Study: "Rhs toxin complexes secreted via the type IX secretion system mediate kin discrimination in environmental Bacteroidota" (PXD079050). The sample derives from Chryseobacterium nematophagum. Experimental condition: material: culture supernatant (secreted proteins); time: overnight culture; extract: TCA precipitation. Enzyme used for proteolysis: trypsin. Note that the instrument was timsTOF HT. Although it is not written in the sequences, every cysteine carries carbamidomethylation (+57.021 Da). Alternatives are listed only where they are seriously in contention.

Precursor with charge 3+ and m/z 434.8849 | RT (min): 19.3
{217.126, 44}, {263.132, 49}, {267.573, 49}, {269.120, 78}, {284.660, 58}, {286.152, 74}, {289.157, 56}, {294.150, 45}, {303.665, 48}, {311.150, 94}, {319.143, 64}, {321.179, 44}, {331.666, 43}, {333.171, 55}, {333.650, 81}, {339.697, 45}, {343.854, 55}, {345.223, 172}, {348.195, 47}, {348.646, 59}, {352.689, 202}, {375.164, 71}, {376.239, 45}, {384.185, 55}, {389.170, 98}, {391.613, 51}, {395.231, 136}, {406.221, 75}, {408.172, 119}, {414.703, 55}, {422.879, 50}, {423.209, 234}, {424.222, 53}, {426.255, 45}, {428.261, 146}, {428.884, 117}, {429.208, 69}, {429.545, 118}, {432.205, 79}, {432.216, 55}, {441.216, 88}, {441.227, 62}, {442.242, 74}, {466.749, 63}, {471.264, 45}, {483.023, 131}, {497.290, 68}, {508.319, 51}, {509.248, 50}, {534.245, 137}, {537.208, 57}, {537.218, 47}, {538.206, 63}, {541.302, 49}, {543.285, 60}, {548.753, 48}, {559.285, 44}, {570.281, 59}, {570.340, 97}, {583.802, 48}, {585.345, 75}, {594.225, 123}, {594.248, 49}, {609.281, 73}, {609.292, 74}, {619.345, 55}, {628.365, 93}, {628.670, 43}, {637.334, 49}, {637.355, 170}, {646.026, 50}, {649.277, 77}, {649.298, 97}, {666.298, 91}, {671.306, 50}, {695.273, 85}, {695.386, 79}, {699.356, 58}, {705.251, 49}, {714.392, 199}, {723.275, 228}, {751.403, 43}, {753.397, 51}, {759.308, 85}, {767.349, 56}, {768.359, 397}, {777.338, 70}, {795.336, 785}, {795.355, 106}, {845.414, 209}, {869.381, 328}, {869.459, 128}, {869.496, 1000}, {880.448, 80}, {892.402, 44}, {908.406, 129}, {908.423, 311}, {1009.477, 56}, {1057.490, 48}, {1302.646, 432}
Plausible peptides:
1. ERHENEIFTK 99%
Modifications: none; Formula: C56H87N17O19; Theoretical neutral mass: 1301.6364 Da; Precursor error: -2.7 ppm; Share of listed intensity explained: 31%; Source protein: DUF3276 family protein (D1631_17570, A0A3M7TJG7); Position in protein: 6-15; Protein's organism: Chryseobacterium nematophagum
Peak annotations: b2-NH3 = 269.120; b2 = 286.152; b5++ = 333.650; b6-H2O++ = 389.170; y3 = 395.231; b3 = 423.209; precursor-H2O+++ = 428.884; precursor-NH3+++ = 429.208; y7-NH3++ = 432.216; y4 = 508.319; y8++ = 509.248; b4-H2O = 534.245; y5-H2O = 619.345; y5 = 637.355; b5-NH3 = 649.277; b5 = 666.298; y6 = 751.403; a6 = 767.349; b6-H2O = 777.338; b6 = 795.336; y7 = 880.448; b7 = 908.423; precursor = 1302.646